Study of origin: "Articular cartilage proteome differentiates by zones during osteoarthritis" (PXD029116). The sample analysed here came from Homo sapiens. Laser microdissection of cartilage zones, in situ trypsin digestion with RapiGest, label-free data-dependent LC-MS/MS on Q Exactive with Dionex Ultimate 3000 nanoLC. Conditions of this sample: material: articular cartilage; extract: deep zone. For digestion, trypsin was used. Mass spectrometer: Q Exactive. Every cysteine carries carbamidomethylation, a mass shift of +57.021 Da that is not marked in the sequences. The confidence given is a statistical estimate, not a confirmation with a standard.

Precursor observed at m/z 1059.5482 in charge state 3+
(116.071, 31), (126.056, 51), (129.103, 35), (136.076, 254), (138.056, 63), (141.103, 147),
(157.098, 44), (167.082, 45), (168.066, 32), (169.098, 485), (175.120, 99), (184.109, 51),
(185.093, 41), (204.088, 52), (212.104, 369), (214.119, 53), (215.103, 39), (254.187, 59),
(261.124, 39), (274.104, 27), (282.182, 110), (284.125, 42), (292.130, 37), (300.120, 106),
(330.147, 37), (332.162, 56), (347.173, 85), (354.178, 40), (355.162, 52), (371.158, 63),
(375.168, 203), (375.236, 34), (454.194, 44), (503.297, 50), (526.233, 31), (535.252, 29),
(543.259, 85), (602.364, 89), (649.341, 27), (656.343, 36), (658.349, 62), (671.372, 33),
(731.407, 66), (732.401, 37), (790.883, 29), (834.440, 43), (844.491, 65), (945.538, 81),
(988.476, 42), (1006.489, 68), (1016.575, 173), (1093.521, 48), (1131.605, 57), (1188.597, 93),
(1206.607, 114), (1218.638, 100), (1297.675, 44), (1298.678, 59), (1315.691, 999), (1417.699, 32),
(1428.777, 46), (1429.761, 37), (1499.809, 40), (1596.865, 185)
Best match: VNSAYQ(deam)DKVSLPNYPAIPSDATLEVQSLR
P(correct): 75%
Also possible: VN(deam)SAYQDKVSLPNYPAIPSDATLEVQSLR (20%)
The fragments leave the site open.
Protein match: Aggrecan core protein (ACAN, P16112) | Position in protein: 96-124 | Observed mass: 3175.623 Da
Explained peaks for the first candidate:
  175.120 y1
  375.236 y3
  503.297 y4
  602.364 y5
  731.407 y6
  844.491 y7
  945.538 y8
  1016.575 y9
  1131.605 y10
  1218.638 y11
  1315.691 y12
  658.349 y12²⁺
  1428.777 y13
  1499.809 y14
  1596.865 y15
  214.119 b2
  535.252 b5
  1006.489 b9
  1093.521 b10
  1206.607 b11
  1417.699 b13
  790.883 b14²⁺
  1297.675 y12-H2O
  649.341 y12-H2O²⁺
  284.125 b3-NH3
  354.178 b4-H2O
  355.162 b4-NH3
  988.476 b9-H2O
  1188.597 b11-H2O
  141.103 int PA-CO
  157.098 int PS-CO
  167.082 int PS-H2O
  169.098 int PA
  184.109 int PN-CO
  185.093 int PS
  212.104 int PN
  261.124 int YP
  274.104 int SDA
  282.182 int PAI
  300.120 int PSD
  332.162 int YPA
  371.158 int PSDA
  375.168 int PNY
  543.259 int PNYPA
  656.343 int PNYPAI
  136.076 imm(Y)
  1298.678 y12-H2O+i